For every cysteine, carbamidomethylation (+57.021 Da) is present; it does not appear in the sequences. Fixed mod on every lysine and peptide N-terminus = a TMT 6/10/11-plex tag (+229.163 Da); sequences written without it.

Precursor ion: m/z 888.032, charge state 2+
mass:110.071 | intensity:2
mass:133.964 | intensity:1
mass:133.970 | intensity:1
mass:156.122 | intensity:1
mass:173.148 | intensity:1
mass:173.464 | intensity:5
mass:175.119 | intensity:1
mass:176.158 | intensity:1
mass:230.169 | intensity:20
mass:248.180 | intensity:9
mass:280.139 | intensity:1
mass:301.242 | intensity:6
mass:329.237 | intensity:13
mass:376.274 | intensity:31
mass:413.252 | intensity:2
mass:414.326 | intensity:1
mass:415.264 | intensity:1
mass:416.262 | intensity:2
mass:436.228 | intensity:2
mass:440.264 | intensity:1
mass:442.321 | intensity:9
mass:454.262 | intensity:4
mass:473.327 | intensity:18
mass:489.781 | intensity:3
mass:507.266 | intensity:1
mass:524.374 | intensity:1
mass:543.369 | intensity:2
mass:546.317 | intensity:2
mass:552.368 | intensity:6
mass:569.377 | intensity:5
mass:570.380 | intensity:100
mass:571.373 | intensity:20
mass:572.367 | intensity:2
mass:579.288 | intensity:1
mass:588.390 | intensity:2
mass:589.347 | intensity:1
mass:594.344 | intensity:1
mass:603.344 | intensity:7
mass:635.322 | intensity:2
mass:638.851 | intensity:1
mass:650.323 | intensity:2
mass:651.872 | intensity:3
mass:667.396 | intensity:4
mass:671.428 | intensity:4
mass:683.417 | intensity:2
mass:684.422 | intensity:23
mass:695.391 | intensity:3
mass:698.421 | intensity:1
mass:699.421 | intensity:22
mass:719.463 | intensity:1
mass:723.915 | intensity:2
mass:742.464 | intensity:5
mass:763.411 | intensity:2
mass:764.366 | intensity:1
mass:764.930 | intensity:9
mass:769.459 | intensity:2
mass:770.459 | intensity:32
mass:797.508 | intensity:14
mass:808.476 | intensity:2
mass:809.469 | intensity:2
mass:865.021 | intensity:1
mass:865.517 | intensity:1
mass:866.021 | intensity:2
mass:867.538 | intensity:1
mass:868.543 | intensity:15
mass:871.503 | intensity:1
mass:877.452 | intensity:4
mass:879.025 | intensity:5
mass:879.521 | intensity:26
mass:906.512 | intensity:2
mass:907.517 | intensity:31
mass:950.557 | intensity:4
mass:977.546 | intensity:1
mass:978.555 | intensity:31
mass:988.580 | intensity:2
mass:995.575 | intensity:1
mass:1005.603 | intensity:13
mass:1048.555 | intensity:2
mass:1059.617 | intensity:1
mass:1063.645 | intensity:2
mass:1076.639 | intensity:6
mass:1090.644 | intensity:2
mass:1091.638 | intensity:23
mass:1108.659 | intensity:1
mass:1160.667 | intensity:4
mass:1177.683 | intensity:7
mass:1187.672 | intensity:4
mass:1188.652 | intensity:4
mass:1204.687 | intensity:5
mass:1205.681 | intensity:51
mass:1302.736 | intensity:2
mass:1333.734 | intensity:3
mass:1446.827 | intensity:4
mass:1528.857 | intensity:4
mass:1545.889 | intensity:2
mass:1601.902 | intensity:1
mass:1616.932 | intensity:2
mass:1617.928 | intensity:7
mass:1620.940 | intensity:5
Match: VLEQAHALNPPK [0.99]
Modifications: only the fixed ones; Elemental formula: C75[13C]8H137N19[15N]2O21; Monoisotopic mass: 1774.0507 Da; Share of listed intensity explained: 81%; Cleavages seen: 11 of 11; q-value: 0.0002; Protein: FAD-binding PCMH-type domain-containing protein (CTHT_0069200, G0SH96); Measured neutral mass: 1774.049 Da
Identified fragments: 376.27 [y(1)] | 473.33 [y(2)] | 570.38 [y(3)] | 684.42 [y(4)] | 797.51 [y(5)] | 868.54 [y(6)] | 1005.60 [y(7)] | 1076.64 [y(8)] | 1204.69 [y(9)] | 1333.73 [y(10)] | 1446.83 [y(11)] | 723.92 [y(11)^2] | 329.24 [b(1)] | 442.32 [b(2)] | 699.42 [b(4)] | 770.46 [b(5)] | 907.52 [b(6)] | 454.26 [b(6)^2] | 978.56 [b(7)] | 489.78 [b(7)^2] | 1091.64 [b(8)] | 546.32 [b(8)^2] | 1205.68 [b(9)] | 603.34 [b(9)^2] | 1302.74 [b(10)] | 651.87 [b(10)^2] | 552.37 [y(3)-H2O] | 667.40 [y(4)-NH3] | 988.58 [y(7)-NH3] | 1059.62 [y(8)-NH3] | 1187.67 [b(9)-H2O] | 1188.65 [b(9)-NH3] | 594.34 [b(9)-H2O^2] | 301.24 [a(1)] | 414.33 [a(2)] | 543.37 [a(3)] | 671.43 [a(4)] | 742.46 [a(5)] | 950.56 [a(7)] | 1063.65 [a(8)] | 1177.68 [a(9)] | 879.03 [precursor-H2O^2] | 879.52 [precursor-NH3^2] | 280.14 [int. AHA] | 436.23 [int. HALN] | 110.07 [imm. H] | 230.17 [whole tag]

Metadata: The sample derives from Thermochaetoides thermophila. Experimental condition: strain: CGMCC 3.17990; material: mycelium; medium: CCM medium; time: 3 days growth; temperature: 30, 50 and 55 °C mixed in one TMT set; fraction: 10. Peptides were produced with trypsin as the protease. Run on Q Exactive Plus, fragmented with HCD.